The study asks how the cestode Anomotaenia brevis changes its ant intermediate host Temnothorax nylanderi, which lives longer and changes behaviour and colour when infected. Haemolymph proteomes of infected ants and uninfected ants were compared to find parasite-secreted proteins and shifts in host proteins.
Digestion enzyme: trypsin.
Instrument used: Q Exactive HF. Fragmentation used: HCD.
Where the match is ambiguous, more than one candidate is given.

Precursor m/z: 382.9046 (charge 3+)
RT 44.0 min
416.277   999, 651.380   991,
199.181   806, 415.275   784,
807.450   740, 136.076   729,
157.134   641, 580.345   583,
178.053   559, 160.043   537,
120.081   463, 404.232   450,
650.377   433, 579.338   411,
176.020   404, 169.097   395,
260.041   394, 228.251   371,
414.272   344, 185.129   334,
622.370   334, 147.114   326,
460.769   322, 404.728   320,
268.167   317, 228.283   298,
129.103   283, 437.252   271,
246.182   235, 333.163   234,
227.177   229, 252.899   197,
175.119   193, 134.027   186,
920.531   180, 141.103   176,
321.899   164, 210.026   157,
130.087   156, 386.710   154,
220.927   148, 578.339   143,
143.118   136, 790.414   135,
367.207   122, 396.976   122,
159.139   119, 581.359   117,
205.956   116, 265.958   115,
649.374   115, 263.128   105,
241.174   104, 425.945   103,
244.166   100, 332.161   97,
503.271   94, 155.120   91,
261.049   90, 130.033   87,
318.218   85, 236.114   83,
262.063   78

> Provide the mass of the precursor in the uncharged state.
1145.692 Da, i.e. (m/z − 1.00728) × 3.

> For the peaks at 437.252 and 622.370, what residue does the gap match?
The spacing comes out at 185.118. That corresponds to lysine (K) with carbamidomethylation, residue mass 185.116.

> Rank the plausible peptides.
1. IIIGQK(cam)VYR (90%)

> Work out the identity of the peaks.
175.119,y1+
437.252,y3+
622.370,y4+
807.450,y6+
404.232,y6++
920.531,y7+
460.769,y7++
227.177,b2+
367.207,y5-NH3++
790.414,y6-NH3+
199.181,a2+
136.076,imm Y